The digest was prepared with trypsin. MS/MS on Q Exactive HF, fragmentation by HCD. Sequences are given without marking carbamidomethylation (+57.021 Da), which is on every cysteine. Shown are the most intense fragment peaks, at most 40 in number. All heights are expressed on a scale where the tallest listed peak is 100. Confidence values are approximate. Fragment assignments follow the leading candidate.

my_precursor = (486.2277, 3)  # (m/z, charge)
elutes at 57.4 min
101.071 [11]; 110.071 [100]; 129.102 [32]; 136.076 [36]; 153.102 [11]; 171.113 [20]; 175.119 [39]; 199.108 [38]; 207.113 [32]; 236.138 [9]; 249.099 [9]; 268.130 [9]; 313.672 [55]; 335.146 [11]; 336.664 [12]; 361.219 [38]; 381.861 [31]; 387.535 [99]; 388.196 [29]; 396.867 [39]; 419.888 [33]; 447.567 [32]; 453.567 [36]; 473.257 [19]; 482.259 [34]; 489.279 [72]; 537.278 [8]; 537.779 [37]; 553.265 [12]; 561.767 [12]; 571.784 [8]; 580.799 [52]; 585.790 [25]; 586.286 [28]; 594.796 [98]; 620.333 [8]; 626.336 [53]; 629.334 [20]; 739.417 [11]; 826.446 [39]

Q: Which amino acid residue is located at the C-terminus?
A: Arginine (R)

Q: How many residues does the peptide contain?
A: 12 residues in total.

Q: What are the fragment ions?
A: 175.119 is y1 +R; 361.219 is y3 +SV; 489.279 is y4 +Q; 626.336 is y5 +H; 313.672 is y5^2+; 739.417 is y6 +I; 826.446 is y7 +S; 482.259 is y8^2+ +H; 199.108 is b2 +TP; 236.138 is y4-18^2+; 473.257 is y8-18^2+; 537.278 is y9-18^2+; 537.779 is y9-17^2+; 580.799 is y10-98^2+; 268.130 is b3-98; 171.113 is a2; 453.567 is precursor-98^3+; 101.071 is Imm-Q; 110.071 is Imm-H

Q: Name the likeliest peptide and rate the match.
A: TPS[Phospho]QHSIHQSVR
Est. probability: 98%

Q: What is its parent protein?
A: ZZ-type domain-containing protein (sqst-2, Q9N3Z0), residues 129 to 140.

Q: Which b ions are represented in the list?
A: b2.

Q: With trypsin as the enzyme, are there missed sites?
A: Count: 0.